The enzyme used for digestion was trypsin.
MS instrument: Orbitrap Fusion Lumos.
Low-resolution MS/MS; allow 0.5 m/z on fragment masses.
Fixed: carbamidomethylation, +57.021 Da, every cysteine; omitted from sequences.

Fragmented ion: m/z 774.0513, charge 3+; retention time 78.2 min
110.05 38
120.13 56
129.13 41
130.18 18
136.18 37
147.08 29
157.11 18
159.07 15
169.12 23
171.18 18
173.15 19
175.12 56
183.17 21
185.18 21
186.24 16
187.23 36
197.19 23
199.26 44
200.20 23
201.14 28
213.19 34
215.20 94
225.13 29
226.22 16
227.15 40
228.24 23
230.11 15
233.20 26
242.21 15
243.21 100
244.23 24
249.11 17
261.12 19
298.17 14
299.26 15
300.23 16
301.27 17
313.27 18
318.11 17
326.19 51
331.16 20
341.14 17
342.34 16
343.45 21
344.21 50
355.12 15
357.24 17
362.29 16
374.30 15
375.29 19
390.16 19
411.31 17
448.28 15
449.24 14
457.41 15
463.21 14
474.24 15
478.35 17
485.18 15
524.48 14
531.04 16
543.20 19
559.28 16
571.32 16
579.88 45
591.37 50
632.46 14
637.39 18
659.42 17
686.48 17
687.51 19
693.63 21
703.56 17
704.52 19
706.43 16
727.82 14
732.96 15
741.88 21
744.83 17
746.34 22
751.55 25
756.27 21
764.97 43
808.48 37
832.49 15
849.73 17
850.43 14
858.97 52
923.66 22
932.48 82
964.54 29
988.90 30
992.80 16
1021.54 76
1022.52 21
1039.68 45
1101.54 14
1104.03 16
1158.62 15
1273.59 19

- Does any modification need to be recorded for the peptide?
  No, none to report.

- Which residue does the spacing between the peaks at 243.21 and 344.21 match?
  Gap of 101.00 observed, consistent with residue mass 101.05 for threonine (T).

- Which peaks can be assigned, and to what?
  110.05	H immonium
120.13	F immonium
136.18	Y immonium
157.11	y1-H2O
175.12	y1
215.20	a2
225.13	b2-H2O
243.21	b2
326.19	b3-H2O
344.21	b3
357.24	y3-H2O
375.29	y3
579.88	y10²⁺
591.37	y5
637.39	y11²⁺
704.52	y6
751.55	y13²⁺
808.48	y14²⁺
858.97	y15²⁺
932.48	y16²⁺
964.54	y8
988.90	y17²⁺
1021.54	y9
1022.52	y9+i
1039.68	y18²⁺
1104.03	y19²⁺
1158.62	y10
1273.59	y11

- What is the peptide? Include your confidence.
  1. IETLFTNDLDHGPYISETVR 99%

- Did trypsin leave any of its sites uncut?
  Missed sites: 0.

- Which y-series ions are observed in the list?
  y1, y3, y5, y6, y8, y9, y10, y11, y13, y14, y15, y16, y17, y18 and y19.